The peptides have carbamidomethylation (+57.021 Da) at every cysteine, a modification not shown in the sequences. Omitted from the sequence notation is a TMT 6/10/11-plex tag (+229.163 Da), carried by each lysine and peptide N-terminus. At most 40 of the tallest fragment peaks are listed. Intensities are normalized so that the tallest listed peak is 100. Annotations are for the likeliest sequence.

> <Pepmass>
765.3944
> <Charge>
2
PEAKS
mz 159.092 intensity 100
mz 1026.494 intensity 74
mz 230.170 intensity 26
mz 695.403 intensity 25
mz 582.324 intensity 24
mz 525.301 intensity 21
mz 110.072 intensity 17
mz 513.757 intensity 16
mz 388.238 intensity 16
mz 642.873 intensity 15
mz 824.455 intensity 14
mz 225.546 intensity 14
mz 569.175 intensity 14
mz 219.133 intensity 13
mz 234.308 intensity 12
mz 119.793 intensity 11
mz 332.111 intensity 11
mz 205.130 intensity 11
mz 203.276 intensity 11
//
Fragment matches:
- y2 +SL, 219.133
- b2 +SA, 388.238
- b3 +H, 525.301
- b4 +G, 582.324
- b5 +L, 695.403
- b6 +E, 824.455
- b8 +SD, 1026.494
- b8^2, 513.757
- internal ESD, 332.111
- H immonium, 110.072
- W immonium, 159.092
- cleaved tag, 230.170
Candidate sequences:
* SAHGLESDVWSL: 99%
Modifications: only the fixed ones
Molecular formula: C65[13C]4H105N16[15N]O22
Calculated mass: 1528.7725 Da
Protein match: Serine/threonine-protein kinase PLK4 (PLK4, O00444)
Taxon: Homo sapiens
Termini: one end was not made by the enzyme
Residues whose order the peaks leave open: S1-A2, S7-D8, V9-W10, S11-L12

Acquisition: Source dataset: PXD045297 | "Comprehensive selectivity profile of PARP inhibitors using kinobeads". Origin (species): Homo sapiens. The proteins were cleaved with trypsin.